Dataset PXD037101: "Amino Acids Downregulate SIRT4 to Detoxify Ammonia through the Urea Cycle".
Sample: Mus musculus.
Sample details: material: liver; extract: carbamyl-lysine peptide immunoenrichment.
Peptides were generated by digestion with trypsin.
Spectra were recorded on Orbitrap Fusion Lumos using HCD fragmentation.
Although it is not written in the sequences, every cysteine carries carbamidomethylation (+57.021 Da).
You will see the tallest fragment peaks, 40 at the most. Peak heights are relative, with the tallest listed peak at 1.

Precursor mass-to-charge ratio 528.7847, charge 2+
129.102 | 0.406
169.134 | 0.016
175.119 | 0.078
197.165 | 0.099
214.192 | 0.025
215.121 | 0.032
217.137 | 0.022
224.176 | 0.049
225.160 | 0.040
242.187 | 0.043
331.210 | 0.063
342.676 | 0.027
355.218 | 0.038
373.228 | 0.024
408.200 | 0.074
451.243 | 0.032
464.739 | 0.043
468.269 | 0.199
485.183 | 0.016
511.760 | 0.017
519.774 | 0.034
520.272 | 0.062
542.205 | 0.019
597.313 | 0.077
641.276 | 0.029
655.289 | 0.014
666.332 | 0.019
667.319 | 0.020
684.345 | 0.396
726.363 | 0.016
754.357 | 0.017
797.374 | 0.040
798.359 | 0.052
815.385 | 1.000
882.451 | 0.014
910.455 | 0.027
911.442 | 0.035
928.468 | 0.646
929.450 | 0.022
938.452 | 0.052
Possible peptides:
1) KLMSEHGVR: 0.99
Modifications: none
Bonds covered: 7 of 8
Source protein: Succinate--CoA ligase [GDP-forming] subunit beta, mitochondrial (Suclg2, Q9Z2I8)
Order not shown by the fragments: G7-V8
Fragment ions: 175.119 [y1], 331.210 [y3], 468.269 [y4], 597.313 [y5], 684.345 [y6], 342.676 [y6 2+], 815.385 [y7], 408.200 [y7 2+], 928.468 [y8], 464.739 [y8 2+], 242.187 [b2], 373.228 [b3], 726.363 [b6], 882.451 [b8], 451.243 [y4-NH3], 666.332 [y6-H2O], 667.319 [y6-NH3], 797.374 [y7-H2O], 798.359 [y7-NH3], 910.455 [y8-H2O], 911.442 [y8-NH3], 224.176 [b2-H2O], 225.160 [b2-NH3], 355.218 [b3-H2O], 214.192 [a2], 520.272 [p-NH3 2+], 485.183 [int(MSEH)]